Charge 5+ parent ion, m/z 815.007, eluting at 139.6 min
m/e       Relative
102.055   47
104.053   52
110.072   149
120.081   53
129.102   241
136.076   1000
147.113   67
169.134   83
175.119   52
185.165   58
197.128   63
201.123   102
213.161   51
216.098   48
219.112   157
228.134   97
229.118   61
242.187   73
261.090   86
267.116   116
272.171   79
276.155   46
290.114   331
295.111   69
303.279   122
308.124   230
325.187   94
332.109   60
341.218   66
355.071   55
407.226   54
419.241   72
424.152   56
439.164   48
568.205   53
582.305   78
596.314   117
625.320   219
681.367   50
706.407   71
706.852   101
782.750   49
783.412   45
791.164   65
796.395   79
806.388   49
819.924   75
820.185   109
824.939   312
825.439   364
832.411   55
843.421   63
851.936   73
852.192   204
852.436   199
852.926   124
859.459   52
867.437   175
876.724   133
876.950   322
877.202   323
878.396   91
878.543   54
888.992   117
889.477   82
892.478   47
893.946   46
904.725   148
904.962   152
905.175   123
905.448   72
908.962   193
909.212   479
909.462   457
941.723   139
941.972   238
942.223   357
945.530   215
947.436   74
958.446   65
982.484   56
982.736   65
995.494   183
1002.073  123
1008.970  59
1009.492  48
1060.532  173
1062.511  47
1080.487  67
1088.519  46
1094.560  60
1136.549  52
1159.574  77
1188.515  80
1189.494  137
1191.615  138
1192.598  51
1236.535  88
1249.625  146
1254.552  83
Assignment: GSYMEVEDNRSQVETDDLILKPGVVHVIDVDRGEEK - 90%
Bonds covered: 16 of 35 | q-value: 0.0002 | Protein: Aquaporin-4 (AQP4, P55087) | Protein positions: 275-310 | Organism: Homo sapiens | Order not fixed by the main ion series: G1-Y3, V6-Q12, E14-T15, D16-L18, P22-H26, V30-E34
Annotation: 147.11 y1+; 276.16 y2+; 832.41 y7+; 947.44 y8+; 1060.53 y9+; 1159.57 y10+; 824.94 y15++; 888.99 y16++; 945.53 y17++; 1002.07 y18++; 782.75 y21+++; 859.46 y23+++; 892.48 y24+++; 308.12 b3+; 439.16 b4+; 568.21 b5+; 129.10 y1-H2O+; 290.11 b3-H2O+; 332.11 TDD internal; 424.15 YME internal; 102.06 E immonium; 104.05 M immonium; 110.07 H immonium; 136.08 Y immonium; 825.44 y15++ iso1

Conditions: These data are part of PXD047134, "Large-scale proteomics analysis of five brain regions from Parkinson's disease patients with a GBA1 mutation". The sample originates from Homo sapiens. Sample conditions: material: brain tissue; clinical group: control. Proteolysis was carried out with trypsin. For these measurements the instrument was Q Exactive HF and fragmentation was done by HCD.